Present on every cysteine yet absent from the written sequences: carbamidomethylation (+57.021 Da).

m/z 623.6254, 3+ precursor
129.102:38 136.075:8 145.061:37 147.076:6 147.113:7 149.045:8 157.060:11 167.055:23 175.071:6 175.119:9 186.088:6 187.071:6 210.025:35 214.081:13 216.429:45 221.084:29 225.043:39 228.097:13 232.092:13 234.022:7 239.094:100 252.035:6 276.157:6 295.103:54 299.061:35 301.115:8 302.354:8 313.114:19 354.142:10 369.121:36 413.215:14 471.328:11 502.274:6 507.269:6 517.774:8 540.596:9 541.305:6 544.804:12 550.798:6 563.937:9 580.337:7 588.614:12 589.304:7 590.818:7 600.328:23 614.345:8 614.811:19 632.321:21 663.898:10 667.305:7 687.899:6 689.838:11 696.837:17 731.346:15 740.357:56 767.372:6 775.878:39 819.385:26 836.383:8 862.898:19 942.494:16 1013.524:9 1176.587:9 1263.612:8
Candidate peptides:
1) SGSSASESYAGSEKKHEK (0.99)
Modifications: none; Elemental formula: C76H121N23O32; Calculated monoisotopic mass: 1867.8548 Da; Precursor mass error: -0.2 ppm; Cleavages seen: 13 of 17; Source protein: YTH domain-containing protein 1 (YTHDC1, Q96MU7); Order taken from the database: S1-G2, G11-K14
What each peak is: y13 2+ 740.357, y14 2+ 775.878, y1-H2O 129.102, b2 145.061, y15 2+ 819.385, y11 2+ 632.321, y16 2+ 862.898, y12 2+ 696.837, y8 942.494, y13-H2O 2+ 731.346, y3 413.215, b3 232.092, b3-H2O 214.081, y9 1013.524, y10 1176.587, y11 1263.612, immonium Y 136.075, b4-H2O 301.115, y1 147.113, y14-NH3 2+ 767.372, y4 541.305, y9 2+ 507.269, y2 276.157

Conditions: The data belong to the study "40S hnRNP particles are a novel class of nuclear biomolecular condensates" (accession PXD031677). The sample originates from Homo sapiens. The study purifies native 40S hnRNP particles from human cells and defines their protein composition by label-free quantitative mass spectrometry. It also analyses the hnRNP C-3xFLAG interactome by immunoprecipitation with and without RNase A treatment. Digest: trypsin.